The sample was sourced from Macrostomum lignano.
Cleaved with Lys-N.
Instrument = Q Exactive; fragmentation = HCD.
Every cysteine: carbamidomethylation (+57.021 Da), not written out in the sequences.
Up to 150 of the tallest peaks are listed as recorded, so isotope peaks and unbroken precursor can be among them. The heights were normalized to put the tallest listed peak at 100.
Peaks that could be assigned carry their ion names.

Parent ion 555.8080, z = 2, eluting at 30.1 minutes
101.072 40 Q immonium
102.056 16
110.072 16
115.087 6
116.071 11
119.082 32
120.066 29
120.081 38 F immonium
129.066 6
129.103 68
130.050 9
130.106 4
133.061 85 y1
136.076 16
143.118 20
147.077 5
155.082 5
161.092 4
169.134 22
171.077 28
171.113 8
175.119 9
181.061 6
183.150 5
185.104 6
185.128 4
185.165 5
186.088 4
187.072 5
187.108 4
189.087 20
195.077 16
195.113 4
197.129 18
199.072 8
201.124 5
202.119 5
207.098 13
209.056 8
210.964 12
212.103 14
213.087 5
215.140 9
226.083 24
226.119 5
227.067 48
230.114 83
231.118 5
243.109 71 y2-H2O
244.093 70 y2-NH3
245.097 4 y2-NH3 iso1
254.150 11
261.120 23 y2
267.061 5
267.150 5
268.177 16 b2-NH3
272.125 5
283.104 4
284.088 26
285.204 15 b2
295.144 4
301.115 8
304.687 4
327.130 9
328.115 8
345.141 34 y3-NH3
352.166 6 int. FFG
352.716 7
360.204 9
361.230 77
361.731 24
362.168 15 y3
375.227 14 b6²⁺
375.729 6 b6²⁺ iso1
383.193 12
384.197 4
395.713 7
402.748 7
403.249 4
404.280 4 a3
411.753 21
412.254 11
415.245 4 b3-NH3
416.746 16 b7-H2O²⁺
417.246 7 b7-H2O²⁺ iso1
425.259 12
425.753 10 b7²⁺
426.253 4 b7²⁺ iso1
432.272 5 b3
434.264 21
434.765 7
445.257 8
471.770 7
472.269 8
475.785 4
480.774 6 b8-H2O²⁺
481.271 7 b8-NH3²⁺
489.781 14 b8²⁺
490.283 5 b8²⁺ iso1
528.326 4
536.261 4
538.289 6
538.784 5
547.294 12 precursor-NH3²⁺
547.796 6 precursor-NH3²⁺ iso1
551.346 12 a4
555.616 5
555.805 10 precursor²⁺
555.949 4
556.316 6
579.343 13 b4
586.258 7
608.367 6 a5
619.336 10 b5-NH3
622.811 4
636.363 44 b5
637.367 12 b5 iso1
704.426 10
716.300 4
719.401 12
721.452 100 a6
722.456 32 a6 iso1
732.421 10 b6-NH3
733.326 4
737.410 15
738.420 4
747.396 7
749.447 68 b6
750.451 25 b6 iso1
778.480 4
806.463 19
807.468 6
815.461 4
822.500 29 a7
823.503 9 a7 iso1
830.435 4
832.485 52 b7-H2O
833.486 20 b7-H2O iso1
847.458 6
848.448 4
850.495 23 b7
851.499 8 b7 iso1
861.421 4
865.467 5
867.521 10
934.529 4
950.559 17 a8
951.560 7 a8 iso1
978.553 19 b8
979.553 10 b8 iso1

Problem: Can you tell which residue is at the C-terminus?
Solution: The residue is asparagine (N).

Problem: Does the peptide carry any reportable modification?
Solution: None to report.

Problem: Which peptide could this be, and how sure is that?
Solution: KRFFGITQN
Est. probability: 99%
Next best: none

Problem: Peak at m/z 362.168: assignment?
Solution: The ion y3 accounts for m/z 362.168: the last 3 residues (TQN), charge 1+.

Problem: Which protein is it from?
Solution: WSC domain-containing protein (BOX15_Mlig024181g1, A0A267DDF4), residues 15 to 23.